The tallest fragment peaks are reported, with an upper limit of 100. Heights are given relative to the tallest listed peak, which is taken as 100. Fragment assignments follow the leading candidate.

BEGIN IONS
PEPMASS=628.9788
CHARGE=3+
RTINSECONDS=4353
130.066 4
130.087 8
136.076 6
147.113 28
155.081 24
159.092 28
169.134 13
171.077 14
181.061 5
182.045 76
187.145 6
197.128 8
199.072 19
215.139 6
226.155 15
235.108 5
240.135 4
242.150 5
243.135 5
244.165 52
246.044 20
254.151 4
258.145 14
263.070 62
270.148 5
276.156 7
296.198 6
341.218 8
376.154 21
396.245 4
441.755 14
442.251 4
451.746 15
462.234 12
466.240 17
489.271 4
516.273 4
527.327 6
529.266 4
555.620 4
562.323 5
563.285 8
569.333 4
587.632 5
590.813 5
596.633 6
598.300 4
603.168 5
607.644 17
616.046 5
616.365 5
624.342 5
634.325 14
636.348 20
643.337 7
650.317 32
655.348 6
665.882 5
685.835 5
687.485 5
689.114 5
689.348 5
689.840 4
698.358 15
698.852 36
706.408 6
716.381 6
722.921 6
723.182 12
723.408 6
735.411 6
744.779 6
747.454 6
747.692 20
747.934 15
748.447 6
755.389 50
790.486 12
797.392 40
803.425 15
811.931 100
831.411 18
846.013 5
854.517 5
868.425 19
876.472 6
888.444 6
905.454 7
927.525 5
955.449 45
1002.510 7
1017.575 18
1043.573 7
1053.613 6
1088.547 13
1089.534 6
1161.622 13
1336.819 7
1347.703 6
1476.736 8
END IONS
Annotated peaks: 147.113 (y1 +K); 276.156 (y2 +E); 462.234 (y3 +W); 563.285 (y4 +T); 650.317 (y5 +S); 797.392 (y6 +F); 868.425 (y7 +A); 955.449 (y8 +S); 634.325 (y11^2 +RGV); 698.852 (y12^2 +E); 755.389 (y13^2 +L); 811.931 (y14^2 +L); 263.070 (b2 +DM[Oxidation]); 376.154 (b3 +L); 831.411 (b7); 1088.547 (b10 +VSA); 130.087 (y1-17); 258.145 (y2-18); 130.066 (y2-17^2); 689.840 (y12-18^2); 803.425 (y14-17^2); 199.072 (b2-64); 607.644 (p-64^3); 215.139 (internal LE-28); 235.108 (internal FS); 243.135 (internal LE); 159.092 (immonium W)
Proposed peptide: DM[Oxidation]LLERGVSAFSTWEK
Estimated probability: 0.99
Could also be: none in contention
PTMs: oxidation on M2; Elemental formula: C83H129N21O27S; Calculated mass: 1883.9087 Da; Mass error: +3.1 ppm; Bonds covered: 13 of 15; Precursor neutral mass: 1883.915 Da; Order taken from the database: D1-M2, R6-G7

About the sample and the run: The sample derives from Homo sapiens. The sample: strain: U2OS; treatment: hydroxyurea; time: 2 h; extract: His10-SUMO-2 conjugate purification (denaturing). The protease used was trypsin. Dissociation method: HCD.